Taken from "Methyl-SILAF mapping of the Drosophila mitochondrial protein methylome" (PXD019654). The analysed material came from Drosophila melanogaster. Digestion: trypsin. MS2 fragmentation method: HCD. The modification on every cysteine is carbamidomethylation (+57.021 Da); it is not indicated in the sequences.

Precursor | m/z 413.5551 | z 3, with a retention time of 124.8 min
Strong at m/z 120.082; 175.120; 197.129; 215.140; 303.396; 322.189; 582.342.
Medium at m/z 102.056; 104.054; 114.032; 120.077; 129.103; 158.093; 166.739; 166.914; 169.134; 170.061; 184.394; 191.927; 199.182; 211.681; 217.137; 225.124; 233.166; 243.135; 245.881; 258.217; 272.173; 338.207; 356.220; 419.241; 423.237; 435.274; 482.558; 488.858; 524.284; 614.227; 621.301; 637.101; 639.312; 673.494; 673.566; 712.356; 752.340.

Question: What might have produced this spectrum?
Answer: ELLLMDTTFR (very high, 99%)

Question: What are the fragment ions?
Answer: 175.120 y1, 322.189 y2, 423.237 y3, 524.284 y4, 639.312 y5, 243.135 b2, 356.220 b3, 158.093 y1-17, 621.301 y5-18, 752.340 y6-18, 225.124 b2-18, 338.207 b3-18, 102.056 a1, 215.140 a2, 104.054 imm(M), 120.082 imm(F)

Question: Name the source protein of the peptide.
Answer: Pyruvate carboxylase (Pcb, Q0E9E2), residues 581 to 590.

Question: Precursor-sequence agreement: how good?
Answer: With a calculated m/z of 413.5532, the error comes to +4.7 ppm.

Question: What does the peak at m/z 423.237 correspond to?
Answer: The ion at m/z 423.237 is y3, corresponding to the last 3 residues (TFR), charge 1+.

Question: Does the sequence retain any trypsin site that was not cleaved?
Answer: No missed cleavages.